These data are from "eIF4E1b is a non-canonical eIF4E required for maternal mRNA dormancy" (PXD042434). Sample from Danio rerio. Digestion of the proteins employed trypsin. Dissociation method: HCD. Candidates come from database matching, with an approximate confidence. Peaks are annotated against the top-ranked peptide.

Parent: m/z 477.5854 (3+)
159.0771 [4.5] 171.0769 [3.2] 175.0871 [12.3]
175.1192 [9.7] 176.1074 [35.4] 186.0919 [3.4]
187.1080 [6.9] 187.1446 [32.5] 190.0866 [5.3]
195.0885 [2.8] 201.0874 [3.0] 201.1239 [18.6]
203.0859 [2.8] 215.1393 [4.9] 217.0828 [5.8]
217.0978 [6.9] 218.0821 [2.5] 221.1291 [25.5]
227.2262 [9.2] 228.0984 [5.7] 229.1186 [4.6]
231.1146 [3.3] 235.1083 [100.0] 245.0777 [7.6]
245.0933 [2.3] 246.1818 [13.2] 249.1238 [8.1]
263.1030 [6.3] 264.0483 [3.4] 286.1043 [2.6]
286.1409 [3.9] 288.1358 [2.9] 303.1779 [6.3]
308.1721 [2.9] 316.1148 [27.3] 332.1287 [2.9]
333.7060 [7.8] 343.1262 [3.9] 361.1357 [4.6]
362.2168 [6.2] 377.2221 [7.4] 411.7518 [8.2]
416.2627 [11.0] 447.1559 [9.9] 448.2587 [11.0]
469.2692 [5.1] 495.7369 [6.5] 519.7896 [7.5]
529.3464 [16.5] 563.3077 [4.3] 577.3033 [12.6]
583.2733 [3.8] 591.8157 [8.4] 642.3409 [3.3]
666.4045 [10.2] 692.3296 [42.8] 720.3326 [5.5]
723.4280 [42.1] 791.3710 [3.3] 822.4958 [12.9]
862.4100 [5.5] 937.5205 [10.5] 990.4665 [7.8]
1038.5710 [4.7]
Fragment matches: 175.1192 (y1) | 303.1779 (y2) | 416.2627 (y3) | 529.3464 (y4) | 666.4045 (y5) | 333.7060 (y5^2+) | 723.4280 (y6) | 362.2168 (y6^2+) | 822.4958 (y7) | 411.7518 (y7^2+) | 937.5205 (y8) | 469.2692 (y8^2+) | 1038.5710 (y9) | 519.7896 (y9^2+) | 563.3077 (y10^2+) | 591.8157 (y11^2+) | 642.3409 (y12^2+) | 249.1238 (b2) | 231.1146 (b2-H2O) | 288.1358 (b3-H2O) | 221.1291 (a2) | 308.1721 (int(GHL)) | 361.1357 (int(GSTD))
Possible peptides:
  FTGSTDVGHLIQR: 99%
Mods: none; Calculated monoisotopic mass: 1429.7314 Da; Matched intensity: 33%; Bond coverage: 12 of 12; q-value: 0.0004; Precursor neutral mass: 1429.734 Da; Peptide ends: one end was not made by the enzyme; Order not fixed by the main ion series: none